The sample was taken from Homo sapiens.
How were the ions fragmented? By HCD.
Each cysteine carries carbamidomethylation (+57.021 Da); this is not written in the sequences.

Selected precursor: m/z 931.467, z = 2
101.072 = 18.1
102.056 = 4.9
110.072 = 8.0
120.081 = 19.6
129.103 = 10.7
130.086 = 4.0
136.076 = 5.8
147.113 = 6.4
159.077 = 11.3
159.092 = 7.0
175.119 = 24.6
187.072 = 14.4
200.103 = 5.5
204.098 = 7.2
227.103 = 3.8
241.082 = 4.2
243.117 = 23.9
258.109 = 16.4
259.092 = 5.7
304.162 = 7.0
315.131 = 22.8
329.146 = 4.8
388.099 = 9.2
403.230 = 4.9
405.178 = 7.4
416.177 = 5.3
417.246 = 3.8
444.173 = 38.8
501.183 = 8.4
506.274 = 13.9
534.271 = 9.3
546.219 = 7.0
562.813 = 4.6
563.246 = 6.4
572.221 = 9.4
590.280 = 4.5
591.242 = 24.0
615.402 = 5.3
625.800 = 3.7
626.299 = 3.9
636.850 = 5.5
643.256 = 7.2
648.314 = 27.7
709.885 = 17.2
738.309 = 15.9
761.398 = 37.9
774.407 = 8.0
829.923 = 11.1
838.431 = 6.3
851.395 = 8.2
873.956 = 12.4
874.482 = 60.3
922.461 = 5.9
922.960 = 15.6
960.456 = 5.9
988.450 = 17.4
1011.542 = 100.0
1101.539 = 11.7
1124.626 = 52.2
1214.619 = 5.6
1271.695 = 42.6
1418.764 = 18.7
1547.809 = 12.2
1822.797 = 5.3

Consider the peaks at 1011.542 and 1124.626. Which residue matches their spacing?
The match is leucine or isoleucine (L/I): gap 113.084, residue mass 113.084.

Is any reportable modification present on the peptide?
No, nothing to report.

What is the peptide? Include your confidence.
1) DAQEFFLHLINMVER | very high

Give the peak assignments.
y1 (175.119) | y2 (304.162) | y3 (403.230) | y4 (534.271) | y5 (648.314) | y6 (761.398) | y7 (874.482) | y8 (1011.542) | y8^2 (506.274) | y9 (1124.626) | y9^2 (562.813) | y10 (1271.695) | y11 (1418.764) | y11^2 (709.885) | y12 (1547.809) | y12^2 (774.407) | y13^2 (838.431) | y14^2 (873.956) | b2 (187.072) | b3 (315.131) | b4 (444.173) | b5 (591.242) | b6 (738.309) | b7 (851.395) | b8 (988.450) | b9 (1101.539) | b10 (1214.619) | y13-NH3^2 (829.923) | a2 (159.077) | a4 (416.177) | a5 (563.246) | a8 (960.456) | precursor-H2O^2 (922.461) | precursor-NH3^2 (922.960) | AQ internal (200.103) | QE internal (258.109) | AQE internal (329.146) | QEF internal (405.178) | imm Q (101.072) | imm E (102.056) | imm H (110.072) | imm F (120.081)

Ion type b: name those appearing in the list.
b2, b3, b4, b5, b6, b7, b8, b9 and b10.

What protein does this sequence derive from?
Ubiquitin carboxyl-terminal hydrolase 5 (USP5, P45974), residues 435 to 449.

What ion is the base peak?
mz=1011.542; ion=y8; description=the last 8 residues (HLINMVER), charge 1+